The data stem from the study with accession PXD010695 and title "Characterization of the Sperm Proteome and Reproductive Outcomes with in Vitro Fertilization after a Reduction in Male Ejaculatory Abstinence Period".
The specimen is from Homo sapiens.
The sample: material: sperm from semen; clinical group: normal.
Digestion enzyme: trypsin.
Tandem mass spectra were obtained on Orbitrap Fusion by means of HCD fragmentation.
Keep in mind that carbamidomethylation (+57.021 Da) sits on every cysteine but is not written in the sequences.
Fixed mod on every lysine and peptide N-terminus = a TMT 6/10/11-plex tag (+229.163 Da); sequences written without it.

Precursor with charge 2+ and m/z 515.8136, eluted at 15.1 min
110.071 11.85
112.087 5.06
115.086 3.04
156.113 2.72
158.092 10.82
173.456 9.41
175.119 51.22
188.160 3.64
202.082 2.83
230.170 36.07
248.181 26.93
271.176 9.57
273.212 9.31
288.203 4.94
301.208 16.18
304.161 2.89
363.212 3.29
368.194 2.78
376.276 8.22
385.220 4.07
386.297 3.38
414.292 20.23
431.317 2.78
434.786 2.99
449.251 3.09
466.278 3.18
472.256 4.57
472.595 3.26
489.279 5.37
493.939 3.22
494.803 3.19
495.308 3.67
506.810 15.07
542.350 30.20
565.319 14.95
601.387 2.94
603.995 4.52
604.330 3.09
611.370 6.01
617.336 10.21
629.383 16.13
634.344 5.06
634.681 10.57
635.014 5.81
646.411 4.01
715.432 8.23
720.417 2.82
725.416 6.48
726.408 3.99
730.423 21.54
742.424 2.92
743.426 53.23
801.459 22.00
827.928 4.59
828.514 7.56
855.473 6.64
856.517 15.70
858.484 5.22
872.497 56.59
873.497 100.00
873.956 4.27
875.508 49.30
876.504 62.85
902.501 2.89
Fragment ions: 112.087 is R-NH3 immonium, 158.092 is y1-NH3, 175.119 is y1, 230.170 is cleaved tag, 271.176 is y2-NH3, 273.212 is a1, 288.203 is y2, 301.208 is b1, 385.220 is y3-NH3, 386.297 is a2, 414.292 is b2, 472.256 is y4-NH3, 489.279 is y4, 506.810 is parent-H2O^2, 542.350 is b3, 601.387 is a4, 611.370 is b4-H2O, 617.336 is y5, 629.383 is b4, 715.432 is a5, 725.416 is b5-H2O, 730.423 is y6, 743.426 is b5, 828.514 is a6, 856.517 is b6
Suggested sequence: ALQSNLR (confident)
Elemental formula: C41[13C]4H80N13[15N]O13
Precursor mass error: -0.7 ppm
Explained intensity: 44%
Taxon: Homo sapiens
Observed mass: 1029.613 Da
Order not fixed by the main ion series: none